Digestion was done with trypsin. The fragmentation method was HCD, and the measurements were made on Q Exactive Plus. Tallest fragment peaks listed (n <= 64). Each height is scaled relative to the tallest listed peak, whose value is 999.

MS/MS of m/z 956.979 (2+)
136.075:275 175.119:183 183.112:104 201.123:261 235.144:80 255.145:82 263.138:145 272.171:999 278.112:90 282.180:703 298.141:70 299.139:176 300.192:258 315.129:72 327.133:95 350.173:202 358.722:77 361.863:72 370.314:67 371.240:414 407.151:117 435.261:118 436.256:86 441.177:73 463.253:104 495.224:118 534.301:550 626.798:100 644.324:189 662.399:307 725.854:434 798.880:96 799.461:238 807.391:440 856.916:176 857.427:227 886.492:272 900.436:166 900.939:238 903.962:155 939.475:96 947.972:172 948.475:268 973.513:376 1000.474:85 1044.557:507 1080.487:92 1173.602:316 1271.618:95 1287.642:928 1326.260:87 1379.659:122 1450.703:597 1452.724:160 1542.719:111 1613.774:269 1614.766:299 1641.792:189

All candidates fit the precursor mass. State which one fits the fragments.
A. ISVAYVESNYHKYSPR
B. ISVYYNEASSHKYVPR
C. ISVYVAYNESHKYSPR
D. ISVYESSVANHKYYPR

Answer: B

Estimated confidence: 99%
Ion assignments: Imm-Y 136.075 | y1 175.119 | b2-H2O 183.112 | b2 201.123 | internal VY-CO 235.144 | y2-NH3 255.145 | internal VY 263.138 | y2 272.171 | internal YN 278.112 | b3-H2O 282.180 | internal YY-CO 299.139 | b3 300.192 | internal NEA 315.129 | internal YY 327.133 | internal SVY 350.173 | y3 371.240 | a4 435.261 | internal YYN 441.177 | b4 463.253 | y4 534.301 | y11^2 644.324 | y5 662.399 | y12^2 725.854 | y13-NH3^2 798.880 | y6 799.461 | y13^2 807.391 | y14^2 856.916 | y7 886.492 | y15^2 900.436 | y15^2 M+1 900.939 | parent-H2O^2 947.972 | parent-NH3^2 948.475 | y8 973.513 | y9 1044.557 | y10 1173.602 | y11 1287.642 | b12 1379.659 | y12 1450.703 | b13 1542.719 | y13 1613.774 | y13 M+1 1614.766 | b14 1641.792